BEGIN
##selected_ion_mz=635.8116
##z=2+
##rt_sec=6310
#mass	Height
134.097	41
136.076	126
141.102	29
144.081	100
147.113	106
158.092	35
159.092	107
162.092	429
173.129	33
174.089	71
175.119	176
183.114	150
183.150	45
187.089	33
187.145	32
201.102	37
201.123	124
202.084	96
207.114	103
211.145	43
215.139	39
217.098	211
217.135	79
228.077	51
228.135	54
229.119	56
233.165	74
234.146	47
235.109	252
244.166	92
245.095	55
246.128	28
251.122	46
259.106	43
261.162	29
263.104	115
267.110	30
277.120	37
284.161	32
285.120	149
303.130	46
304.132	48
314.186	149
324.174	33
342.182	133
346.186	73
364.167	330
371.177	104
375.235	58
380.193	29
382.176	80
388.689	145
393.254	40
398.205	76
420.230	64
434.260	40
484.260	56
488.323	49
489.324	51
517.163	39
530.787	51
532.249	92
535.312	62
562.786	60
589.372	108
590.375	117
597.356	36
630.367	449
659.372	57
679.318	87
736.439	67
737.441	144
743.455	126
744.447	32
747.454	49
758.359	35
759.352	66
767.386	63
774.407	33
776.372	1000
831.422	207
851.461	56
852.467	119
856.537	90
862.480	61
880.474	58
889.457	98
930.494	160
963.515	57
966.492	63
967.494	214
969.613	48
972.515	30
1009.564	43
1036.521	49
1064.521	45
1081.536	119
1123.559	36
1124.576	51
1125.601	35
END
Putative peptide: FSFLPFGEGNR 90%
Mods: none | Molecular formula: C60H83N15O16 | Calculated mass: 1269.6142 Da | Precursor mass error: -4.4 ppm | Backbone bonds with an ion: 8 of 10 | Protein match: unspecific monooxygenase (CYP337A1, A3RIC1) | Position in protein: 423-433 | Residues whose order the peaks leave open: G7-E8, G9-N10
Explained peaks: 158.092 [y1-NH3]; 175.119 [y1]; 207.114 [a2]; 217.098 [b2-H2O]; 235.109 [b2]; 346.186 [y3]; 364.167 [b3-H2O]; 382.176 [b3]; 388.689 [y7 2+]; 532.249 [y5]; 679.318 [y6]; 758.359 [y7-H2O]; 759.352 [y7-NH3]; 776.372 [y7]; 889.457 [y8]; 1036.521 [y9]; 1123.559 [y10]

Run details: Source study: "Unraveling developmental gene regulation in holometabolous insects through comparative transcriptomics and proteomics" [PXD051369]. Derived from Bombyx mori. Conditions of this sample: material: whole animal; time: pupa, day 3 post-pupation; stage: pupa. Proteolytic enzyme: trypsin. The measurements used Orbitrap Exploris 480 as the mass spectrometer and HCD for fragmentation.